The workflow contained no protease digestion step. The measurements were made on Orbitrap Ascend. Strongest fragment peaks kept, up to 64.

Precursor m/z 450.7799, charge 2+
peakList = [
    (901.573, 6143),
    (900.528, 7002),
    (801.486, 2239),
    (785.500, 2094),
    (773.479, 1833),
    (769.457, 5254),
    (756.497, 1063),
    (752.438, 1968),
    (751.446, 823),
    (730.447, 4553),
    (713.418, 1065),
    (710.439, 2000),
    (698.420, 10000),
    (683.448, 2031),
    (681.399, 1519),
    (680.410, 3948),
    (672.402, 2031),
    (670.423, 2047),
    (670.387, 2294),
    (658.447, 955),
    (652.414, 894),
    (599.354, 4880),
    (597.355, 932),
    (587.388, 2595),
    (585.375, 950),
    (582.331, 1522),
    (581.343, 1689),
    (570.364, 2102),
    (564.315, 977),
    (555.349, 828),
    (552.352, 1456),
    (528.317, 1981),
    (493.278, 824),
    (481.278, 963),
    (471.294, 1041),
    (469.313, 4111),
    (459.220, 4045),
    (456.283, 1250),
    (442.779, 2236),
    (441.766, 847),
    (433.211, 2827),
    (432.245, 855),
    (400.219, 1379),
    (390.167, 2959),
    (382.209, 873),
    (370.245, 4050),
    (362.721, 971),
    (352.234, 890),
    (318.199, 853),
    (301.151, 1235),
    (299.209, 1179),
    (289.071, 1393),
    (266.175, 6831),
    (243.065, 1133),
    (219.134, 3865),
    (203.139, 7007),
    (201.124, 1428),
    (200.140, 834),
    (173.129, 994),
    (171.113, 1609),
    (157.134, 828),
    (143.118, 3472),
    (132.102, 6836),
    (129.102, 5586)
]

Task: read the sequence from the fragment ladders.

Precursor at m/z 450.7799 and 2+, hence neutral mass 899.545 Da.

The y series is read from the C-terminus and starts from water plus a proton (19.018):
y1 132.102: +113.084 = L/I
y2 203.139: +71.037 = A
y4 432.245: +229.106 = maybe Q + T; order not shown
y? 730.447: +298.202 = a stretch of undetermined residues
y? 801.486: +71.039 = A
MH+ exceeds the last y ion by 99.07, corresponding to V

b-ion series, N-terminus onward, starting at 1.007 (a proton):
b2 171.113: +170.106 = maybe A + V, or G + L/I; order not shown
b3 299.209: +128.096 = K
b4 370.245: +71.036 = A
b5 469.313: +99.068 = V
b6 570.364: +101.051 = T
b7 698.420: +128.056 = Q
b8 769.457: +71.037 = A
Remaining mass between the last b ion and MH+ - H2O: 113.08 = L/I

Answer: the peptide is VAKAVTQAL, with calculated mass 899.544 Da. Caveat: nothing in these steps tells L from I.

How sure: 99%
Annotated peaks: y1 (132.102); a2 (143.118); b2 (171.113); VT-CO internal (173.129); AK internal (200.140); VT internal (201.124); y2 (203.139); b3 (299.209); TQA internal (301.151); b4-H2O (352.234); b4 (370.245); AVTQ internal (400.219); y4 (432.245); b5 (469.313); b6-H2O (552.352); b6 (570.364); a7 (670.423); b7-H2O (680.410); b7-NH3 (681.399); b7 (698.420); y7-NH3 (713.418); y7 (730.447); b8-H2O (751.446); b8-NH3 (752.438); b8 (769.457); y8 (801.486)